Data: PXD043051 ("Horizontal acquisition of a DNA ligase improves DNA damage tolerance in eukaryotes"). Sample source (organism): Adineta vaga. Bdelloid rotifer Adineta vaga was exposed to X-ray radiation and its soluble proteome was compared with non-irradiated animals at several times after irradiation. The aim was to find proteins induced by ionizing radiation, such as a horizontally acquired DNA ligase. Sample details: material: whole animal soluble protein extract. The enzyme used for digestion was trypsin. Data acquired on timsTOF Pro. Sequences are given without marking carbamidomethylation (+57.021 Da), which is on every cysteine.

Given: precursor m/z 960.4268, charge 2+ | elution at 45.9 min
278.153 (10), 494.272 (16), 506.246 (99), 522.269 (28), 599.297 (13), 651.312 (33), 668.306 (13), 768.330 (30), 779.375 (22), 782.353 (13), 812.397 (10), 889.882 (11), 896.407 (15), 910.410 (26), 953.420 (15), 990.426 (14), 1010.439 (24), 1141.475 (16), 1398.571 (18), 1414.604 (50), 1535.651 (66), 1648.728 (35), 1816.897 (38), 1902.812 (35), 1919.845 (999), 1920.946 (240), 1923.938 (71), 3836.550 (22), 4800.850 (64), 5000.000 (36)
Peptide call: AAELHEQMNNFEPMMK, near certain, 99%
Modified residues: none
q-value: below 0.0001
Measured neutral mass: 1918.839 Da
Fragment annotation: y2 278.153 | a5 494.272 | y4 506.246 | b5 522.269 | b6 651.312 | y12²⁺ 768.330 | b7 779.375 | y6 782.353 | y7 896.407 | b8 910.410 | y8 1010.439 | y9 1141.475 | y11 1398.571 | b12 1414.604 | y12 1535.651 | y13 1648.728 | precursor 1919.845